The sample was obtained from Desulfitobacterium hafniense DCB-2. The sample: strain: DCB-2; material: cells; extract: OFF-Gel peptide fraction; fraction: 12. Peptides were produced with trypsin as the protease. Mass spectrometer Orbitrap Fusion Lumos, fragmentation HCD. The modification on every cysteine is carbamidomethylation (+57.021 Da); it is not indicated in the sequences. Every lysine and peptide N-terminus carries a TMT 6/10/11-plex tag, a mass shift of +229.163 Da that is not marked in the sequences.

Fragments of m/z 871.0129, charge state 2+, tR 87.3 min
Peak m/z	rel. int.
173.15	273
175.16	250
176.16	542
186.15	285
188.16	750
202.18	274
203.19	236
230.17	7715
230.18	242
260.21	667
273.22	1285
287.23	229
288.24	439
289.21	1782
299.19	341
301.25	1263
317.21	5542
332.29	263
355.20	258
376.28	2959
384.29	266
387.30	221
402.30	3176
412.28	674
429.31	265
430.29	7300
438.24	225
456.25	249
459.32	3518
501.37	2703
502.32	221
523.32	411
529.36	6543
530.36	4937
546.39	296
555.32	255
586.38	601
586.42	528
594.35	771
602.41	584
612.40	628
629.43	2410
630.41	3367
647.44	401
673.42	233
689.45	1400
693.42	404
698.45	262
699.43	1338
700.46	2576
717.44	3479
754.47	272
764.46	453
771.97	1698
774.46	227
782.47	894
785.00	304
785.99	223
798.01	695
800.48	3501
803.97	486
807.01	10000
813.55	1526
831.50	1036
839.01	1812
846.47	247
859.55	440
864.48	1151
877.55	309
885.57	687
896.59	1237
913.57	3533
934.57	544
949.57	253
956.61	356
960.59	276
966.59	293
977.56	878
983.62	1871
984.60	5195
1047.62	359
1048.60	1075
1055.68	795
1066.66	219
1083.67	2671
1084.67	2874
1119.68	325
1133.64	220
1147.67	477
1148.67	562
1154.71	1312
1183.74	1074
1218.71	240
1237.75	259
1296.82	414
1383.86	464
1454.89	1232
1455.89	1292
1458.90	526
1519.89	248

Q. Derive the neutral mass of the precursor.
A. The neutral mass is 1740.011 Da, from (m/z − 1.00728) × 2.

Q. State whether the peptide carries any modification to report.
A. Yes, it bears oxidation on M6 and oxidation on M11.

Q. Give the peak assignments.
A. 230.17 (cleaved tag) | 430.29 (b2) | 529.36 (b3) | 317.21 (b1) | 984.60 (b8-64) | 530.36 (y3-64) | 913.57 (b7-64) | 459.32 (y2-64) | 800.48 (b6-64) | 717.44 (b5) | 630.41 (b4) | 402.30 (a2) | 376.28 (y1) | 1084.67 (b9-64 isotope) | 501.37 (a3) | 1083.67 (b9-64) | 700.46 (y5-64) | 629.43 (y4-64) | 839.01 (precursor-64^2+) | 289.21 (a1) | 813.55 (y6-64) | 689.45 (a5) | 699.43 (b5-18) | 1154.71 (b10-64) | 864.48 (b6) | 1048.60 (b8) | 977.56 (b7) | 594.35 (y3) | 412.28 (b2-18) | 612.40 (b4-18) | 602.41 (a4) | 1148.67 (y9-64) | 1147.67 (b9) | 764.46 (y5) | 523.32 (y2) | 693.42 (y4) | 1047.62 (y8-64) | 1119.68 (a9) | 877.55 (y6) | 960.59 (y7-64) | 949.57 (a7) | 846.47 (b6-18) | 1218.71 (b10)

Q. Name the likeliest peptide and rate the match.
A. SLVTSM[Oxidation]LAVAM[Oxidation]K [0.99]

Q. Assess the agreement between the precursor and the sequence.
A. +10.4 ppm, based on a calculated m/z of 871.0038.

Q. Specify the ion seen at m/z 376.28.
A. m/z 376.28 corresponds to y1, i.e. the last residue (K), charge 1+.

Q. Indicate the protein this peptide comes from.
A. Iron-sulfur cluster carrier protein (Dhaf_1985, B8FRB0), residues 52 to 63.